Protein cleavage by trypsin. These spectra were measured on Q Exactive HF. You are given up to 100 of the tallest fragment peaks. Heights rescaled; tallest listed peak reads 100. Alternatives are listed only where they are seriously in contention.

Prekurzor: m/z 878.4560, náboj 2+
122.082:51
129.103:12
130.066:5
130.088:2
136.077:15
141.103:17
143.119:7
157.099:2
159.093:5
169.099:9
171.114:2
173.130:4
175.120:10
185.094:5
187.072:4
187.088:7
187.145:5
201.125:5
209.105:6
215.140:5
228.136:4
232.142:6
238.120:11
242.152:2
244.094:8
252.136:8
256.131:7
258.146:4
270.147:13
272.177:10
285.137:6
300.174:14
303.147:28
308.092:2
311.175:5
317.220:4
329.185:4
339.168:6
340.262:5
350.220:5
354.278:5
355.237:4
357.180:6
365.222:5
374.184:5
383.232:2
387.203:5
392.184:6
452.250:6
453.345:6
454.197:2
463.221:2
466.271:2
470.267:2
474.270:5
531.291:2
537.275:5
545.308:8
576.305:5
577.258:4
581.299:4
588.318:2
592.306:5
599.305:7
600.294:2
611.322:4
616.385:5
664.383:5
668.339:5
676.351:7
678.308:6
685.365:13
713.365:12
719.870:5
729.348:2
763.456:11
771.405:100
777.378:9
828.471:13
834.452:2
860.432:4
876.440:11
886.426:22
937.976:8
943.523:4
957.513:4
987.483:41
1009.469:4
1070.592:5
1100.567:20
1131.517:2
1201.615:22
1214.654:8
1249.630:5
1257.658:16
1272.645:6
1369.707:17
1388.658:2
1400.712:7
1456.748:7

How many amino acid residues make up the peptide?
The peptide is 16 residues long.

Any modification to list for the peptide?
The answer is no.

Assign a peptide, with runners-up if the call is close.
1. LWSPATLTDPEAAVER, secure

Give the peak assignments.
* 159.093 = immonium W
* 175.120 = y1+
* 238.120 = internal SPA-H2O
* 242.152 = internal AAV
* 252.136 = internal PAT-H2O
* 256.131 = internal SPA
* 270.147 = internal PAT
* 272.177 = a2+
* 300.174 = b2+
* 357.180 = internal SPAT
* 383.232 = internal PATL
* 387.203 = b3+
* 474.270 = y4+
* 545.308 = y5+
* 592.306 = y11-H2O++
* 599.305 = internal PATLTD
* 676.351 = y13-H2O++
* 719.870 = y14-H2O++
* 771.405 = y7+
* 886.426 = y8+
* 987.483 = y9+
* 1100.567 = y10+
* 1201.615 = y11+
* 1272.645 = y12+
* 1369.707 = y13+
* 1456.748 = y14+